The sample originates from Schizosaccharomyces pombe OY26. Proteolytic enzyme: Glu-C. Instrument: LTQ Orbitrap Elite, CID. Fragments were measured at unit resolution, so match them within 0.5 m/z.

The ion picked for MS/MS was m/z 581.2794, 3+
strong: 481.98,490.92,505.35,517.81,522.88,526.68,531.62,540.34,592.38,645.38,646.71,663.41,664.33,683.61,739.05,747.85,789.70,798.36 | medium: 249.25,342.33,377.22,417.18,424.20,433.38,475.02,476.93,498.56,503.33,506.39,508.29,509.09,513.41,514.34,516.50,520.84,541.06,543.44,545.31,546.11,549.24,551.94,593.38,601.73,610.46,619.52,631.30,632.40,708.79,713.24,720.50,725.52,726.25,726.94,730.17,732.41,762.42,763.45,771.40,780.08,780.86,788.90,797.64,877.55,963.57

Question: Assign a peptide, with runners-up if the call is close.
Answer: QKSSFASEDVASKQTE
Assignment confidence: 99%
Runners-up: none found

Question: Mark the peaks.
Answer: 249.25 [y(2)], 377.22 [y(3)], 505.35 [y(4)], 592.38 [y(5)], 663.41 [y(6)], 762.42 [y(7)], 877.55 [y(8)], 433.38 [b(8)++], 490.92 [b(9)++], 540.34 [b(10)++], 619.52 [b(12)++], 683.61 [b(13)++], 747.85 [b(14)++], 798.36 [b(15)++], 631.30 [b(6)-H2O], 632.40 [b(6)-NH3], 424.20 [b(8)-H2O++], 481.98 [b(9)-H2O++], 610.46 [b(12)-H2O++], 506.39 [y(4) 13C], 593.38 [y(5) 13C], 664.33 [y(6) 13C]

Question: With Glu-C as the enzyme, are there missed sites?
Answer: It contains 1, located after E8.